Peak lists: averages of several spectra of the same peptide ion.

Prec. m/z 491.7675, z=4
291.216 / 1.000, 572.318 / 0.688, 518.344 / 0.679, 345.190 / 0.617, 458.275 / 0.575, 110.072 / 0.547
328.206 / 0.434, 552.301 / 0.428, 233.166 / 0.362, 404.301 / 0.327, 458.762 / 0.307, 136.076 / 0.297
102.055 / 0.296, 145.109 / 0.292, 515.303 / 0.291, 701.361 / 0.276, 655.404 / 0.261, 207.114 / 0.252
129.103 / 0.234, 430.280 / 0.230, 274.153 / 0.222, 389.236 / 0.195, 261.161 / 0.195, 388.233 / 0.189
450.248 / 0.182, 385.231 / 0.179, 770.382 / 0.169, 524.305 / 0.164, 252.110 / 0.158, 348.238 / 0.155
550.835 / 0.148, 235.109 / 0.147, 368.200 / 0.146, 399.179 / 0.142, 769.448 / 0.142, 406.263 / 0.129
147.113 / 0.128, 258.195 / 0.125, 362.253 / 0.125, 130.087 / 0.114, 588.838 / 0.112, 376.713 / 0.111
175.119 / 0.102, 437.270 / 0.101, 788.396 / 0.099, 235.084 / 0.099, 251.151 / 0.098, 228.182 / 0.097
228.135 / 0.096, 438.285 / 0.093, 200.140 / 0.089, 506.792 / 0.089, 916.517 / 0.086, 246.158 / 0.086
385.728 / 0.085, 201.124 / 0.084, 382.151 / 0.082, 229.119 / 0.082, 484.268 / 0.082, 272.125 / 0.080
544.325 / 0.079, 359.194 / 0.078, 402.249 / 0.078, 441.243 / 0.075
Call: (itraq4)-EALNESFLFNHLNK(itraq4) 99%
Modified residues: an iTRAQ 4-plex tag on the N-terminus and an iTRAQ 4-plex tag on K14; Calculated mass: 1963.0407 Da; Bond coverage: 12 of 13; Order not fixed by the main ion series: L12-N13
Labelled peaks: immonium E = 102.06, immonium H = 110.07, whole tag = 145.11, internal LN-CO = 200.14, internal SF-CO = 207.11, internal LN = 228.14, internal FL-CO = 233.17, internal SF = 235.11, a1 = 246.16, internal HL = 251.15, internal NH = 252.11, internal FL = 261.16, b1 = 274.15, y1 = 291.22, y4++ = 328.21, b2 = 345.19, y5-NH3++ = 376.71, y5++ = 385.23, y5++ 13C = 385.73, y2-NH3 = 388.23, internal FNH = 399.18, a3 = 430.28, y6-NH3++ = 450.25, b3 = 458.28, y6++ = 458.76, y7-NH3++ = 506.79, y7++ = 515.30, y3 = 518.34, a4 = 544.33, b4 = 572.32, y8++ = 588.84, y4 = 655.40, b5 = 701.36, y5 = 769.45, b6-H2O = 770.38, b6 = 788.40, y6 = 916.52

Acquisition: Taxonomy: Plasmodium falciparum. Fragment ions were generated by HCD.